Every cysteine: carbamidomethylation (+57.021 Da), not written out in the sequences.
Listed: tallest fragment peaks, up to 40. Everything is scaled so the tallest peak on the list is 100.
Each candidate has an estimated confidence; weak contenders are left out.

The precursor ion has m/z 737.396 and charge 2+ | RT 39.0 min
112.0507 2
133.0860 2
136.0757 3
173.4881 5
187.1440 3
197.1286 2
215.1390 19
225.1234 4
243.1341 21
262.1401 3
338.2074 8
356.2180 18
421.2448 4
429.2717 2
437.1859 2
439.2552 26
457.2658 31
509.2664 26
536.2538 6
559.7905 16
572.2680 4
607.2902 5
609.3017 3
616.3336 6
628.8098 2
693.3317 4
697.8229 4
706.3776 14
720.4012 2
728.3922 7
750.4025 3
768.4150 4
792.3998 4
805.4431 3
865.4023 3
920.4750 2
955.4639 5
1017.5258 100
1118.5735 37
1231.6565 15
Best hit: EIITPDVPFTVDK (very strong)
Modified residues: none
Monoisotopic mass: 1472.7763 Da
Order taken from the database: E1-I2, P8-V11, D12-K13
Peak assignments:
1017.5258,y9
1118.5735,y10
457.2658,b4
439.2552,b4-18
509.2664,y9^2+
243.1341,b2
215.1390,a2
356.2180,b3
559.7905,y10^2+
1231.6565,y11
706.3776,y6
338.2074,b3-18
728.3922,p-18^2+
616.3336,y11^2+
768.4150,b7
225.1234,b2-18
805.4431,y7
262.1401,y2
750.4025,b7-18
429.2717,a4
920.4750,y8
197.1286,internal-VP

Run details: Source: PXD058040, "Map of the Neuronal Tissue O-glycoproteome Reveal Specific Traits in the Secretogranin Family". Sample organism: Homo sapiens. Sample conditions: strain: SH-SY5Y; material: conditioned culture medium (secretome); genotype: wild type; medium: serum-free RPMI. Protease for the digest: trypsin. MS instrument: Orbitrap Fusion | fragmentation: HCD.